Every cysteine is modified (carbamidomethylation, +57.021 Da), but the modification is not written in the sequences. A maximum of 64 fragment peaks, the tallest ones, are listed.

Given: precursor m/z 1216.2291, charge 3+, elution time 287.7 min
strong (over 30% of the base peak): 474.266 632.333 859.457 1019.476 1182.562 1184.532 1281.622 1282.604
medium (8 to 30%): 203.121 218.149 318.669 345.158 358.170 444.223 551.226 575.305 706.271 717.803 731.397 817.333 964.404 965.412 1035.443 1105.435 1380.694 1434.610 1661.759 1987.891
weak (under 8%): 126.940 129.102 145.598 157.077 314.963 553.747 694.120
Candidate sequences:
1) MVGGVEDEFAAAQELLGCMGSNVVYCGAVGTGQAAK: 0.90
PTMs: only the fixed ones
Molecular formula: C153H244N42O53S4
Monoisotopic mass: 3645.6572 Da
Precursor error: +2.3 ppm
Intensity explained: 72%
Cleavages seen: 16 of 35
Precursor neutral mass: 3645.665 Da
Interpreted peaks: 129.102 [y1-H2O], 203.121 [a2], 218.149 [y2], 345.158 [b4], 358.170 [internal GSNV], 444.223 [b5], 474.266 [y5], 575.305 [y6], 632.333 [y7], 731.397 [y8], 817.333 [b8], 859.457 [y10], 964.404 [b9], 1019.476 [y11], 1035.443 [b10], 1182.562 [y12], 1281.622 [y13], 1380.694 [y14], 1434.610 [b14]

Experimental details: Species sampled: Homo sapiens. Peptides were fragmented with HCD.